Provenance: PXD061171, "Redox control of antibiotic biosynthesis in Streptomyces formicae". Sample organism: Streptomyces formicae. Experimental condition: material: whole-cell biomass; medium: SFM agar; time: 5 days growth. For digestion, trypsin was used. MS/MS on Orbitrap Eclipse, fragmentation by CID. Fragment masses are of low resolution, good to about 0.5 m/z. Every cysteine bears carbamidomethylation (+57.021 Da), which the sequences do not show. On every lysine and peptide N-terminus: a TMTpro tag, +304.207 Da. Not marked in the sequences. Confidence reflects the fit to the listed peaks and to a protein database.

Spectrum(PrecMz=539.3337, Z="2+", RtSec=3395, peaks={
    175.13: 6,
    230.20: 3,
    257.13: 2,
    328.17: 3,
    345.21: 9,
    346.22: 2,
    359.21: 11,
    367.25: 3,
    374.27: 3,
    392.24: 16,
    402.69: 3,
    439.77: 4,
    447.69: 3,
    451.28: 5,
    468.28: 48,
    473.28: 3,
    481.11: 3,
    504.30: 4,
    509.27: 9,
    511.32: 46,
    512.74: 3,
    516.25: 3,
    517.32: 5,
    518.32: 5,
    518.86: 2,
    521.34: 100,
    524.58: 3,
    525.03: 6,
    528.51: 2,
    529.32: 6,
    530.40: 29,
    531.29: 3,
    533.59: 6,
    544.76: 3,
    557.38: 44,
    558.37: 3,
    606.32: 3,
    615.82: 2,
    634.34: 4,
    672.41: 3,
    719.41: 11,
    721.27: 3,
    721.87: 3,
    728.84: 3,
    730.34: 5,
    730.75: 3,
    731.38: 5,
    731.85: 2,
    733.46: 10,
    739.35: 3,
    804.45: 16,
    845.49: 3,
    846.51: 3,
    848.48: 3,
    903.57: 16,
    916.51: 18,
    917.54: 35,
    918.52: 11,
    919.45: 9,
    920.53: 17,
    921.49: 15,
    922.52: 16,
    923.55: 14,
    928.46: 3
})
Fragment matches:
* 175.13 = y1
* 345.21 = y3
* 557.38 = y5
* 672.41 = y6
* 521.34 = b2
* 634.34 = b3
* 733.46 = b4
* 804.45 = b5
* 903.57 = b6
* 257.13 = y2-NH3
* 606.32 = a3
* 530.40 = precursor-H2O++
* 558.37 = y5 13C
Peptide call: TDLVAVR (prob. 0.99)
PTMs: only the fixed ones; Monoisotopic mass: 1076.6514 Da; Mass error: +1.3 ppm; Bonds covered: 6 of 6; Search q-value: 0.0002; Observed mass: 1076.653 Da; Residues the ladder does not order: none